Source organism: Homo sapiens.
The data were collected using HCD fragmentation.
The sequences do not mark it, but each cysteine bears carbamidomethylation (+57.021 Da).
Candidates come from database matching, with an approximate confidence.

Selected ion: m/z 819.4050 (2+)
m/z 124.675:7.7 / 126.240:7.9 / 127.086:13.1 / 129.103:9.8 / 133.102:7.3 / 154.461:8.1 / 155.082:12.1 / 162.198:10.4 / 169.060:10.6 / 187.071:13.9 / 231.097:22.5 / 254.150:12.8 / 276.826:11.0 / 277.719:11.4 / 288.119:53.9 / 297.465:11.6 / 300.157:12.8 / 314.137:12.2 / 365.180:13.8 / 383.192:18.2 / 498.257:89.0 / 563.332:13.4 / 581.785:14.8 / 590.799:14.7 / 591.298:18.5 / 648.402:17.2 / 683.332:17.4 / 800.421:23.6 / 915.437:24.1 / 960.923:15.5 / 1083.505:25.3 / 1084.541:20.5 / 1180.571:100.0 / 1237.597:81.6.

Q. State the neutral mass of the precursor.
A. That works out to 1636.795 Da: (m/z − 1.00728) × 2.

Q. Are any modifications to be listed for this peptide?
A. Negative.

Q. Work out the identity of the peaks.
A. y2 +PD 231.10 | y3 +G 288.12 | y5 +PI 498.26 | y8 +SSK 800.42 | y9 +D 915.44 | y12 +PPA 1180.57 | y12²⁺ 590.80 | b2 +EG 187.07 | b3 +I 300.16 | b13 1237.60 | y12-H2O²⁺ 581.79 | b2-H2O 169.06 | b4-H2O 383.19 | internal GP-CO 127.09 | internal GP 155.08 | y12²⁺ 13C 591.30

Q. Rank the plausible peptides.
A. EGITGPPADSSKPIGPD (firm)